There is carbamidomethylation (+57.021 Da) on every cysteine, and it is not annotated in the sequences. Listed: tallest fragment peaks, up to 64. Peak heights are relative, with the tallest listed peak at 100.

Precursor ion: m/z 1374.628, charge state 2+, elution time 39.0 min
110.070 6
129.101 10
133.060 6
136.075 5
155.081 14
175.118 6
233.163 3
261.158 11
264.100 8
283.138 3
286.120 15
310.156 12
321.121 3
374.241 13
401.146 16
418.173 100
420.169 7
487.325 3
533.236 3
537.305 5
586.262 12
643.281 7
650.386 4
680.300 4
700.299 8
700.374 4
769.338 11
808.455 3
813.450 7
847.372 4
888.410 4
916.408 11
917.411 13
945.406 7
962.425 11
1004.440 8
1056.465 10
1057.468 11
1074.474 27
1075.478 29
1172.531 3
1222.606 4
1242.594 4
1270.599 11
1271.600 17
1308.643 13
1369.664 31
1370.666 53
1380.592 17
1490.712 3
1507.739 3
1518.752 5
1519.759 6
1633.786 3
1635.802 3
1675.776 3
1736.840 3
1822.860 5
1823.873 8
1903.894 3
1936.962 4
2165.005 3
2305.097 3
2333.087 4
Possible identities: {"HGGYK(+226.08)FSAPVVPSSFNFGGPAPGMN": "fairly confident, 90%"}
PTMs: biotinylation on K5 | Theoretical neutral mass: 2747.2625 Da | Share of listed intensity explained: 60% | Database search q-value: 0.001 | Organism: Homo sapiens | Order not fixed by the main ion series: H1-K5, S7-A8, P9-V10, P12-N16, P20-A21
Ion assignments: 110.070 [immonium H]; 133.060 [y1]; 136.075 [immonium Y]; 155.081 [internal GP]; 264.100 [y2]; 283.138 [internal GGPA]; 286.120 [internal PGM]; 321.121 [y3]; 401.146 [y4-NH3]; 418.173 [y4]; 533.236 [internal PSSFN]; 586.262 [y6]; 643.281 [y7]; 680.300 [internal PSSFNF]; 700.299 [y8]; 769.338 [b5]; 847.372 [y9]; 888.410 [a6]; 916.408 [b6]; 917.411 [b6+i]; 1056.465 [b8-H2O]; 1057.468 [b8-H2O+i]; 1074.474 [b8]; 1075.478 [b8+i]; 1242.594 [a10]; 1270.599 [b10]; 1271.600 [b10+i]; 1369.664 [b11]

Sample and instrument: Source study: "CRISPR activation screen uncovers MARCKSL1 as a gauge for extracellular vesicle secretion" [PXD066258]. This sample is of Homo sapiens origin. The peptides result from digestion with trypsin. Precursors were fragmented using HCD.